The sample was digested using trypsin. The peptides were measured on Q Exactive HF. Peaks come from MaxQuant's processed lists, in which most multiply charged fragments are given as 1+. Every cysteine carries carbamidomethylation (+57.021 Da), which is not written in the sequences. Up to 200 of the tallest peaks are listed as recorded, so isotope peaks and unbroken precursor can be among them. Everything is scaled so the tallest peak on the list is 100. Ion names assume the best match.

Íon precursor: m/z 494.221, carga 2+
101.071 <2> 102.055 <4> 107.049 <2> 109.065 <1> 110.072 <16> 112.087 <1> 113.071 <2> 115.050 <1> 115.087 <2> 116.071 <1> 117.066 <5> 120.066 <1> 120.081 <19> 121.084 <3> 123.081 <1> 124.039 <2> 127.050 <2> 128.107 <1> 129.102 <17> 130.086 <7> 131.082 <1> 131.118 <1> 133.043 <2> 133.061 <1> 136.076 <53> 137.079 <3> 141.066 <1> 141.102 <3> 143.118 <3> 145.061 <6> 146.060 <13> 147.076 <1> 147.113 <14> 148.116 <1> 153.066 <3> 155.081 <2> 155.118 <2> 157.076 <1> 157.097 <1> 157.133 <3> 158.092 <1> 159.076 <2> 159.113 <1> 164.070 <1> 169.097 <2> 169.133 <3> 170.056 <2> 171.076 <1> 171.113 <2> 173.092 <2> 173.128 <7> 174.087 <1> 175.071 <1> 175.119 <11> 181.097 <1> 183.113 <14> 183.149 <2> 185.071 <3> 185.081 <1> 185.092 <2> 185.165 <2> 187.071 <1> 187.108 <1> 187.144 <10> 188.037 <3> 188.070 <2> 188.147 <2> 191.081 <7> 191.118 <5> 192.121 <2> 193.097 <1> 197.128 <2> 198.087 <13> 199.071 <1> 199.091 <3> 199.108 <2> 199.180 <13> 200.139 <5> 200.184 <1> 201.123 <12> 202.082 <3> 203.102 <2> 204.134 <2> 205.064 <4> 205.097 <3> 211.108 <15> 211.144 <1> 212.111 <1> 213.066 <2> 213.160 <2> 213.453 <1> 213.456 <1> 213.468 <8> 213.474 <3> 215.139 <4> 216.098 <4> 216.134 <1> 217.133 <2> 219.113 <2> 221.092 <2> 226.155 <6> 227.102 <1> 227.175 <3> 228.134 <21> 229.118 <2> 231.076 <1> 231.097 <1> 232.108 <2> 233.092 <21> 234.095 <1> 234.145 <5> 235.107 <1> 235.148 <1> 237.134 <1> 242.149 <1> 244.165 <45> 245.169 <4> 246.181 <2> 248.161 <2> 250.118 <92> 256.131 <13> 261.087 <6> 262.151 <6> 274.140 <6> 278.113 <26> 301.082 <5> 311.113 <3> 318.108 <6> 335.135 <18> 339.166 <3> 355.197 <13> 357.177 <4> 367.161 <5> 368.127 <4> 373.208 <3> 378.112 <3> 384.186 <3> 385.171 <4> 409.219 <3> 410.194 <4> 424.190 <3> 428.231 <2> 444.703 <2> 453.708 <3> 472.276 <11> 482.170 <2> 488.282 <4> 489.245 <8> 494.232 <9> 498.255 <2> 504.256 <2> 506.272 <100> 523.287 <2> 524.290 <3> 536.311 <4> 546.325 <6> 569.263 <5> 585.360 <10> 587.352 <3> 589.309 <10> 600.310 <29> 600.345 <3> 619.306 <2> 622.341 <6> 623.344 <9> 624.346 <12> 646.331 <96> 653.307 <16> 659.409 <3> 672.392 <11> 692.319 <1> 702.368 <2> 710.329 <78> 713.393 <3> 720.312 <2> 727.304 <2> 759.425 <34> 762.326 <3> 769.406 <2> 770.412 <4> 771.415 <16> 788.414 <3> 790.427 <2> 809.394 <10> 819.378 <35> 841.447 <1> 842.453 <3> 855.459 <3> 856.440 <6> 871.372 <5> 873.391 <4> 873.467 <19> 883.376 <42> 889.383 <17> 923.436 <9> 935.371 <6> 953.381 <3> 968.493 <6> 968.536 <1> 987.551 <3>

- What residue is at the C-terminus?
  Arginine, R.

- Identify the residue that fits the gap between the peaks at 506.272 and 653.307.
  Delta = 147.035; match: methionine (M) with oxidation (residue mass 147.035).

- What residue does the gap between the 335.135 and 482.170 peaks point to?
  A difference of 147.035 is observed; it matches methionine (M) with oxidation, residue mass 147.035.

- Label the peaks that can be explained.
  175.119 (y1 +R), 262.151 (y2 +S), 409.219 (y3 +F), 506.272 (y4 +P), 653.307 (y5 +M(+15.99)), 710.329 (y6 +G), 873.391 (y7 +Y), 278.113 (b2 +NY), 335.135 (b3 +G), 482.170 (b4 +M(+15.99)), 158.092 (y1-NH3), 489.245 (y4-NH3), 589.309 (y5-CH4SO), 646.331 (y6-CH4SO), 692.319 (y6-H2O), 809.394 (y7-CH4SO), 261.087 (b2-NH3), 318.108 (b3-NH3), 250.118 (a2), 368.127 (int(YGM(+15.99))), 112.087 (R-NH3 immonium), 120.081 (F immonium), 136.076 (Y immonium), 121.084 (F immonium iso1), 137.079 (Y immonium iso1)

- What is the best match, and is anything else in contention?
  1. NYGM(+15.99)PFSR (prob. 0.99)

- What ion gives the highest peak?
  mz=506.272; ion=y4; description=the last 4 residues (PFSR), charge 1+

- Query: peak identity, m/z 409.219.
  m/z 409.219 is assigned as y3, that is, the last 3 residues (FSR), charge 1+.

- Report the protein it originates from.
  Succinate dehydrogenase [ubiquinone] flavoprotein subunit, mitochondrial (SDHA, P31040), residues 155 to 162.

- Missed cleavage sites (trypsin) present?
  No site was missed.